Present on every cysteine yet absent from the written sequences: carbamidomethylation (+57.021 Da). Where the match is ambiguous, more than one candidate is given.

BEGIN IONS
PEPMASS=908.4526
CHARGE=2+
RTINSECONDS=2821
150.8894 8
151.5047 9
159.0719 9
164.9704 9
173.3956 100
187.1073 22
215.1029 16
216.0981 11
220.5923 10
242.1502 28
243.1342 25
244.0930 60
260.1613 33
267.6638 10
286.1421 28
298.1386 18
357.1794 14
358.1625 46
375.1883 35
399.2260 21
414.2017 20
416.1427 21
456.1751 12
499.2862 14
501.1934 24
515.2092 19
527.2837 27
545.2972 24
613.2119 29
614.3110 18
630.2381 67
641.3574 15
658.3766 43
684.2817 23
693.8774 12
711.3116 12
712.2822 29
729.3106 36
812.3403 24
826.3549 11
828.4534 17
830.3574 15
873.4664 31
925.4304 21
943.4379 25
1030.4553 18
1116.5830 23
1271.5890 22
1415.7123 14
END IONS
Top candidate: DVDGNEVTLSQLGLDQL
Posterior probability: 99%
Modifications: none
Monoisotopic mass: 1814.8898 Da
Mass error: +0.5 ppm
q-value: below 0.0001
Source protein: Trigger factor (tig, A0A0D8FY46)
Order not shown by the fragments: D1-V2, D3-N5, G13-L14, Q16-L17
Peak annotations: 260.1613 y2+; 375.1883 y3+; 545.2972 y5+; 658.3766 y6+; 873.4664 y8+; 215.1029 b2+; 501.1934 b5+; 630.2381 b6+; 729.3106 b7+; 830.3574 b8+; 943.4379 b9+; 1030.4553 b10+; 242.1502 y2-H2O+; 243.1342 y2-NH3+; 357.1794 y3-H2O+; 358.1625 y3-NH3+; 527.2837 y5-H2O+; 641.3574 y6-NH3+; 613.2119 b6-NH3+; 712.2822 b7-NH3+; 812.3403 b8-H2O+; 925.4304 b9-H2O+; 187.1073 a2+; 216.0981 int. SQ; 244.0930 int. NE; 286.1421 int. GLD; 399.2260 int. LGLD; 414.2017 int. GLDQ; 416.1427 int. DGNE

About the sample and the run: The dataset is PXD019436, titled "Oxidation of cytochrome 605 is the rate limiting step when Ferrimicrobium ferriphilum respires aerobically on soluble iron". Organism(s): Ferrimicrobium acidiphilum DSM 19497. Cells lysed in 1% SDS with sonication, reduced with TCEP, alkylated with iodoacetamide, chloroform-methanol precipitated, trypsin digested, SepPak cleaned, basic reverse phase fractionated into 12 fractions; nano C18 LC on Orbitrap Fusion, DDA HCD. Conditions of this sample: run type: fraction series; strain: DSM 19497; material: cells; fraction: basic reverse phase fraction 08. The protease here was trypsin. Note that the data were acquired on Orbitrap Fusion with HCD fragmentation.